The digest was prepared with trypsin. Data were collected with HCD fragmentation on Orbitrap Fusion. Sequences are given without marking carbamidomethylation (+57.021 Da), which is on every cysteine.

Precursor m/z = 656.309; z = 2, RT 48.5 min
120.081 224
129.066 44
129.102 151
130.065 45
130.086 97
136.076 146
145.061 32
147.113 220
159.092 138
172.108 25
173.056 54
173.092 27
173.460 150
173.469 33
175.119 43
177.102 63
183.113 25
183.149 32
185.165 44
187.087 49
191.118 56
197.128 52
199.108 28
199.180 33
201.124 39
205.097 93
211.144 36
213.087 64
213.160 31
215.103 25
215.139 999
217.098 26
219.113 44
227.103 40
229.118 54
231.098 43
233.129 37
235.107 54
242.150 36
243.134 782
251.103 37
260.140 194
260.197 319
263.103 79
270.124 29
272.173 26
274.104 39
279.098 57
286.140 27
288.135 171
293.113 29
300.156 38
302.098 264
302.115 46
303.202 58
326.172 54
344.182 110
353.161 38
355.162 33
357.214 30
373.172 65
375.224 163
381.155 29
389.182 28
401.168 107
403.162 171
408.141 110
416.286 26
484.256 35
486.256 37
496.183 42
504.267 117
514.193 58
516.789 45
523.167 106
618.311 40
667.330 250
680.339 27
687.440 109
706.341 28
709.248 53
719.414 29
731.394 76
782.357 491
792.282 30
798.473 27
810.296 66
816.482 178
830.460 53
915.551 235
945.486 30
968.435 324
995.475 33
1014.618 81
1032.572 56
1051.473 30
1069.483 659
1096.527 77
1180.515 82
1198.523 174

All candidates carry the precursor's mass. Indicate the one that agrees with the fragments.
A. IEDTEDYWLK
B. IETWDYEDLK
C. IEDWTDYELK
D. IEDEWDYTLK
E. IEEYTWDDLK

(B)
Matching b and y ions: 5 for A, 11 for B, 6 for C, 5 for D and 6 for E.

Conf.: near certain, 99%
Ions assigned: y1-H2O 129.102, y1-NH3 130.086, imm(Y) 136.076, y1 147.113, imm(W) 159.092, internal DL-CO 201.124, internal ET-H2O 213.087, a2 215.139, internal DL 229.118, internal ET 231.098, b2 243.134, internal DY-CO 251.103, internal TW-CO 260.140, y2 260.197, internal TW-H2O 270.124, internal DY 279.098, internal TW 288.135, internal YE 293.113, internal WD 302.115, b3-H2O 326.172, b3 344.182, y3-H2O 357.214, y3 375.224, internal TWD 403.162, internal DYE 408.141, y4-H2O 486.256, y4 504.267, internal DYED 523.167, y5 667.330, y6 782.357, y7 968.435, y8-H2O 1051.473, y8 1069.483, y9-H2O 1180.515, y9 1198.523